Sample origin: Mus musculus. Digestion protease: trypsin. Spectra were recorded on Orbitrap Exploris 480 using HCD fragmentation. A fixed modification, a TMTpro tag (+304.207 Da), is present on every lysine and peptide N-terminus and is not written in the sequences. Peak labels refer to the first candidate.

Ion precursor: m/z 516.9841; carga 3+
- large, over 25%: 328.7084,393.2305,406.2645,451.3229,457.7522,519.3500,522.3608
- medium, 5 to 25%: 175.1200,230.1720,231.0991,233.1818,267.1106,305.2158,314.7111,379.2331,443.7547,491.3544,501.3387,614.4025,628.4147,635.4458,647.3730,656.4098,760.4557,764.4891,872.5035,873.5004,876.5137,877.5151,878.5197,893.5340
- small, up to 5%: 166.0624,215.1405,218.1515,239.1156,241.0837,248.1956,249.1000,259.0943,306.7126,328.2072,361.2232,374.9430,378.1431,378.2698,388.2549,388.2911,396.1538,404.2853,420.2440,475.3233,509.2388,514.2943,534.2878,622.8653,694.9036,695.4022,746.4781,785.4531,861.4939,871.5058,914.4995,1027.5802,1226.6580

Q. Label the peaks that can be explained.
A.
451.3229 → y1
522.3608 → y2
635.4458 → y3
764.4891 → y4
893.5340 → y5
406.2645 → b1
519.3500 → b2
656.4098 → b3
328.7084 → b3 2+
785.4531 → b4
393.2305 → b4 2+
914.4995 → b5
457.7522 → b5 2+
1027.5802 → b6
514.2943 → b6 2+
746.4781 → y4-H2O
876.5137 → y5-NH3
501.3387 → b2-H2O
378.2698 → a1
491.3544 → a2
628.4147 → a3
231.0991 → internal EE-CO
239.1156 → internal HE-CO
241.0837 → internal EE-H2O
249.1000 → internal HE-H2O
259.0943 → internal EE
267.1106 → internal HE
378.1431 → internal HEE-H2O
396.1538 → internal HEE
509.2388 → internal IHEE
305.2158 → tag ion

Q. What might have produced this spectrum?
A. TIHEELAK (prob. 99%)

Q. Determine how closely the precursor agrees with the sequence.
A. The deviation from the calculated m/z of 516.9796 is +8.8 ppm.

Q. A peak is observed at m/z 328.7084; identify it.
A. At m/z 328.7084 the ion is b3 2+, which denotes the first 3 residues (TIH), charge 2+.

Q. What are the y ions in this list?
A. y1, y2, y3, y4 and y5.